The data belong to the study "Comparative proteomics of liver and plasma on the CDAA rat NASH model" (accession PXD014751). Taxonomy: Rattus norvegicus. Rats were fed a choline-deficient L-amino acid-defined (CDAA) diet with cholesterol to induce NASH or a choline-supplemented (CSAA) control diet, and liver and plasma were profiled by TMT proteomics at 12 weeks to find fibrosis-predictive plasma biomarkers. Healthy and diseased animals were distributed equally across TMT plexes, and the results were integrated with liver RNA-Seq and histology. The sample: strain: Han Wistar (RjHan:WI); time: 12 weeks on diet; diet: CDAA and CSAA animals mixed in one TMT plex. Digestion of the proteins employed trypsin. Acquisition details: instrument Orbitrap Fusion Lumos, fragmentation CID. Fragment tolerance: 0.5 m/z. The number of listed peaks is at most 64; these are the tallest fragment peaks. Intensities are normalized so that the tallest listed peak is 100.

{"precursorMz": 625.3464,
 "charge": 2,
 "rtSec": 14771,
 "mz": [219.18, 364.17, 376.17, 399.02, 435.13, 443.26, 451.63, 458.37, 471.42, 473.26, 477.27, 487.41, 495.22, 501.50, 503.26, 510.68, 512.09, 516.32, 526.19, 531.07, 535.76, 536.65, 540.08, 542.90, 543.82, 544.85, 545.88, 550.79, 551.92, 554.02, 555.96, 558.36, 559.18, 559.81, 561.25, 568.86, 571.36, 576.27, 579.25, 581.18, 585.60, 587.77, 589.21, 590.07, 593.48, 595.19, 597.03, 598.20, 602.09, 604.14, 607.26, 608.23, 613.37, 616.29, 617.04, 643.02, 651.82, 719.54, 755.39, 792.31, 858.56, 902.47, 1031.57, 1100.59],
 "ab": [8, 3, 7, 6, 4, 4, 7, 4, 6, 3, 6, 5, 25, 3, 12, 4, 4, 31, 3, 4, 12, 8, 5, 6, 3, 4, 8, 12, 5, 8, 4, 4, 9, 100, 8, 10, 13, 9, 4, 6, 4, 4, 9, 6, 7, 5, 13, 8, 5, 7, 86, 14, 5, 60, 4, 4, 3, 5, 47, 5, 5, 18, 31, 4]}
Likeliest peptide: [+229.1629]-LDPSIFESL
Confidence in the match: very high, 98%
Theoretical neutral mass: 1248.6805 Da | Precursor error: -1.8 ppm | Bonds covered: 4 of 8 | Precursor neutral mass: 1248.678 Da | Termini: one end was not made by the enzyme | Order not fixed by the main ion series: L1-D2, P3-I5, S8-L9
Peak annotations:
| m/z | ion |
|---|---|
| 219.18 | y2 +SL |
| 495.22 | y4 +FE |
| 792.31 | y7 +PSI |
| 458.37 | b2 +[+229.1629]-LD |
| 755.39 | b5 +PSI |
| 902.47 | b6 +F |
| 1031.57 | b7 +E |
| 477.27 | y4-H2O |
| 1100.59 | b8-H2O |
| 616.29 | p-H2O²⁺ |